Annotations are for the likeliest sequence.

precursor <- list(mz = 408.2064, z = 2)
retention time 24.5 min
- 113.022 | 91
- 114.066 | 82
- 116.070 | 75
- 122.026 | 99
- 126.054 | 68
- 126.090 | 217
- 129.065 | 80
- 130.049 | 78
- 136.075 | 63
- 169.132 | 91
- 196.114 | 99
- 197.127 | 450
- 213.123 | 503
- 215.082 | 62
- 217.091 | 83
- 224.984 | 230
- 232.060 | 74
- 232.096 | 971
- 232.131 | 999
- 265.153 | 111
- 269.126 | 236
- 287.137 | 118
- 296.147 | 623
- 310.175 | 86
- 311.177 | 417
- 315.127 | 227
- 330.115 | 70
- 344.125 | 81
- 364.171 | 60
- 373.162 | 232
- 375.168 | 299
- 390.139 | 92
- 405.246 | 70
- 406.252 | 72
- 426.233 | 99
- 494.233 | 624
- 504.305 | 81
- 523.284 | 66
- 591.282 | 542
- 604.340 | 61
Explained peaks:
* 116.070 = y1
* 213.123 = y2
* 310.175 = y3
First choice: HSPSPPPP
Probability: 80%
Runners-up: ERGYPPP (10%)

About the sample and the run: The sample derives from Homo sapiens. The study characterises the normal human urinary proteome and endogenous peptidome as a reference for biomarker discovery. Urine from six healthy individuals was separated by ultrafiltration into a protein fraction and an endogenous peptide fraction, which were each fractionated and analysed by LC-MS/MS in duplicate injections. Conditions of this sample: material: urine; clinical group: healthy; extract: endogenous peptide fraction (ultrafiltrate); fraction: fraction 3-5; method: LC-MS/MS, Q Exactive. Fragmentation was carried out by HCD.